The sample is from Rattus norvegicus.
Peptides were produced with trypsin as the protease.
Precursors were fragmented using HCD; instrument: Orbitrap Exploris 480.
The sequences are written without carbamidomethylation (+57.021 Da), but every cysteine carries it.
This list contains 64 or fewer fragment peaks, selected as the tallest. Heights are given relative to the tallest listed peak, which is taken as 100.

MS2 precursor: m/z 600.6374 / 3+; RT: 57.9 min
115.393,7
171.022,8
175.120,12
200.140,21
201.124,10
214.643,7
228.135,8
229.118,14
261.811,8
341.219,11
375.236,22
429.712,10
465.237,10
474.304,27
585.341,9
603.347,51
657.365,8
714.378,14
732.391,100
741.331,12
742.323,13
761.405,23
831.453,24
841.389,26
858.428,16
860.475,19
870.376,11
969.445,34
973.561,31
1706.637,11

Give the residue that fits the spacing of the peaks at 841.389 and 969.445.
The gap amounts to 128.056; the matching residue is glutamine (Q) at residue mass 128.059.

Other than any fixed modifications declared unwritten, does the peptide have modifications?
No modification to report.

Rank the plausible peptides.
1) VEVHFNDQVEEVSIR: 99%

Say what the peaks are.
  175.120 y1
  375.236 y3
  474.304 y4
  603.347 y5
  732.391 y6
  831.453 y7
  229.118 b2
  841.389 b7
  969.445 b8
  585.341 y5-H2O
  714.378 y6-H2O
  201.124 a2
  200.140 internal-QV-CO
  228.135 internal-QV

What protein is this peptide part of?
Tubulin-specific chaperone cofactor E-like protein (Tbcel, Q5PQJ7), residues 346 to 360.